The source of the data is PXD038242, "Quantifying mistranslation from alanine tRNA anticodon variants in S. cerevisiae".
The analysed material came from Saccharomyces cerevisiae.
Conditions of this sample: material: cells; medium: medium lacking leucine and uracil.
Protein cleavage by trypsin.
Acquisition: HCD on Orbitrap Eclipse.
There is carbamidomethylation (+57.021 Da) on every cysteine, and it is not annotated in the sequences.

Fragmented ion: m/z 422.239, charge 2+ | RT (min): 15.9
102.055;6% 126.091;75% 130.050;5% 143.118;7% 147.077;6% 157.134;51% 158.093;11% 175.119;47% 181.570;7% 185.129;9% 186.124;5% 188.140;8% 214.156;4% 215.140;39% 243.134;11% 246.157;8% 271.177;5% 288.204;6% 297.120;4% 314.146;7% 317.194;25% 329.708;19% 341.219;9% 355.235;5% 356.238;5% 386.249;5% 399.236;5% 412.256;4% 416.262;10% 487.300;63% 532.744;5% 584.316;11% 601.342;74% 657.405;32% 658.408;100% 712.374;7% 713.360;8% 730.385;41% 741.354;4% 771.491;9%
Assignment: LENAQLR, very strong, 99%
Modifications: none; Calculated monoisotopic mass: 842.4610 Da; Share of listed intensity explained: 46%; Cleavages seen: 6 of 6; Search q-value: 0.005; Protein match: Adenylyltransferase and sulfurtransferase UBA4 (UBA4, P38820); Protein positions: 18-24; Organism: Saccharomyces cerevisiae; Measured neutral mass: 842.463 Da; Order not shown by the fragments: none
Labelled peaks:
* 102.055 = imm. E
* 158.093 = y1-NH3
* 175.119 = y1
* 215.140 = a2
* 243.134 = b2
* 271.177 = y2-NH3
* 288.204 = y2
* 314.146 = internal NAQ
* 399.236 = y3-NH3
* 416.262 = y3
* 487.300 = y4
* 584.316 = y5-NH3
* 601.342 = y5
* 712.374 = y6-H2O
* 713.360 = y6-NH3
* 730.385 = y6